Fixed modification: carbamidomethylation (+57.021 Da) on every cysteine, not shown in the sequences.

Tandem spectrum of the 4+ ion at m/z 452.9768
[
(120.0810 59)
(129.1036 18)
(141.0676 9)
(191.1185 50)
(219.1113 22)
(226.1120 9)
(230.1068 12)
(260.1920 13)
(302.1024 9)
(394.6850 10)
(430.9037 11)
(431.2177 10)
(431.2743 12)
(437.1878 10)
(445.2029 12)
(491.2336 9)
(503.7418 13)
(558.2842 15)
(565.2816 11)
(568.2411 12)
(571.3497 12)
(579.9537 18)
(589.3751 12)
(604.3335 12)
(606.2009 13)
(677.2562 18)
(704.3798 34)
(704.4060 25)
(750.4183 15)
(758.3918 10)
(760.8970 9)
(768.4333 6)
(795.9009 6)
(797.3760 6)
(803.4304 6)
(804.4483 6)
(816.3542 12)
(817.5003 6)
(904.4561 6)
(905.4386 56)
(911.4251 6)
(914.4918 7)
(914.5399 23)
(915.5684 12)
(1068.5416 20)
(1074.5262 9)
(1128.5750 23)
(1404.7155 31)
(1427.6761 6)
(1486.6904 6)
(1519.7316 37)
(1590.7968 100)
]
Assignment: AFADDSKCPLDSNKIK
Posterior probability: 0.99
Modified residues: only the fixed ones; Theoretical neutral mass: 1807.8774 Da; Error: +0.4 ppm; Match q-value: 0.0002; From protein: Calcium binding protein (D915_000539, Q9NIG5); Residues: 29-44
Identified fragments:
  1590.7968 y14
  120.0810 immonium F
  191.1185 a2
  1519.7316 y13
  1404.7155 y12
  704.4060 y6
  914.5399 y8
  219.1113 b2
  129.1036 y1-H2O
  579.9537 y15(3+)
  260.1920 y2
  445.2029 int. DSNK
  571.3497 y5-H2O
  589.3751 y5
  302.1024 int. ADD
  795.9009 y14(2+)

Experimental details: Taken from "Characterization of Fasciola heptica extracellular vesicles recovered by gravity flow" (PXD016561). This sample is of Fasciola hepatica origin. The study characterises the protein cargo of extracellular vesicles released in vitro by adult Fasciola hepatica and isolated by a gravity flow dialysis method, comparing it with vesicles from differential centrifugation, and tests their immunomodulatory effects on murine dendritic cells. The deposited data are a shotgun proteomics identification of the gravity-flow vesicles. Conditions of this sample: material: extracellular vesicles from excretory-secretory products; time: adult stage, 5 h culture; extract: gravity flow dialysis isolation. The sample was digested using trypsin.